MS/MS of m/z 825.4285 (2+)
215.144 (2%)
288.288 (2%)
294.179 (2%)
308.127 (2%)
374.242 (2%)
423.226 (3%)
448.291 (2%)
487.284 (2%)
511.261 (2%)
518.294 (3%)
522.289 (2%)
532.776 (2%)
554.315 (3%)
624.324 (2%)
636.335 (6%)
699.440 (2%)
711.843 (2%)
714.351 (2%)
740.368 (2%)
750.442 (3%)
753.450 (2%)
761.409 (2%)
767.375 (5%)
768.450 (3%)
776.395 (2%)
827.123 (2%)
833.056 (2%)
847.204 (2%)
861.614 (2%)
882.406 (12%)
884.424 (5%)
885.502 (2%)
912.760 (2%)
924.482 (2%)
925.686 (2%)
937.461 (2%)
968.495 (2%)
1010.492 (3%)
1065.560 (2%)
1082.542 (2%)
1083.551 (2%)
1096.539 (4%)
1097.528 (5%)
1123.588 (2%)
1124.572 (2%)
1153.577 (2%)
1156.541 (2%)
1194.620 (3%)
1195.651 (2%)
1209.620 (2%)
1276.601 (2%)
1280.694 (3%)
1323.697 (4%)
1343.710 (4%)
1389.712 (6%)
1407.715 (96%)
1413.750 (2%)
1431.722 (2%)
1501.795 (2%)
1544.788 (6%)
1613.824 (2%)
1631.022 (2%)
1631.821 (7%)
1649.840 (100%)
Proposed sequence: ELPTLK(hib)DMDFLNK
Confidence: 90%
Other contenders: none found
Mods: hydroxyisobutyrylation on K6 | Molecular formula: C74H120N16O24S | Calculated monoisotopic mass: 1648.8382 Da | Explained intensity: 67% | Protein match: Phosphatidylinositol 5-phosphate 4-kinase type-2 gamma (Pip4k2c, Q91XU3) | Location: 236-248 | Residues the ladder does not order: E1-L2, P3-T4, D9-F10, N12-K13
Explained peaks:
215.144 (2%) = ?
288.288 (2%) = ?
294.179 (2%) = ?
308.127 (2%) = ?
374.242 (2%) = y3
423.226 (3%) = b4-H2O
448.291 (2%) = ?
487.284 (2%) = ?
511.261 (2%) = ?
518.294 (3%) = ?
522.289 (2%) = ?
532.776 (2%) = ?
554.315 (3%) = b5
624.324 (2%) = ?
636.335 (6%) = y5
699.440 (2%) = ?
711.843 (2%) = ?
714.351 (2%) = ?
740.368 (2%) = ?
750.442 (3%) = b6-H2O
753.450 (2%) = ?
761.409 (2%) = ?
767.375 (5%) = y6
768.450 (3%) = b6
776.395 (2%) = ?
827.123 (2%) = ?
833.056 (2%) = ?
847.204 (2%) = ?
861.614 (2%) = ?
882.406 (12%) = y7
884.424 (5%) = ?
885.502 (2%) = ?
912.760 (2%) = ?
924.482 (2%) = ?
925.686 (2%) = ?
937.461 (2%) = ?
968.495 (2%) = ?
1010.492 (3%) = ?
1065.560 (2%) = ?
1082.542 (2%) = ?
1083.551 (2%) = ?
1096.539 (4%) = y8
1097.528 (5%) = ?
1123.588 (2%) = ?
1124.572 (2%) = ?
1153.577 (2%) = ?
1156.541 (2%) = ?
1194.620 (3%) = ?
1195.651 (2%) = ?
1209.620 (2%) = y9
1276.601 (2%) = b10
1280.694 (3%) = ?
1323.697 (4%) = ?
1343.710 (4%) = ?
1389.712 (6%) = b11
1407.715 (96%) = y11
1413.750 (2%) = ?
1431.722 (2%) = ?
1501.795 (2%) = ?
1544.788 (6%) = ?
1613.824 (2%) = ?
1631.022 (2%) = ?
1631.821 (7%) = ?
1649.840 (100%) = precursor

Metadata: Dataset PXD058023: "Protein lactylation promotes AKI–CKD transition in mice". Sample from Mus musculus. The sample was digested using trypsin. Instrument of acquisition: timsTOF Pro. Processing: isotope clusters collapsed and converted to charge 1; other peaks left as measured.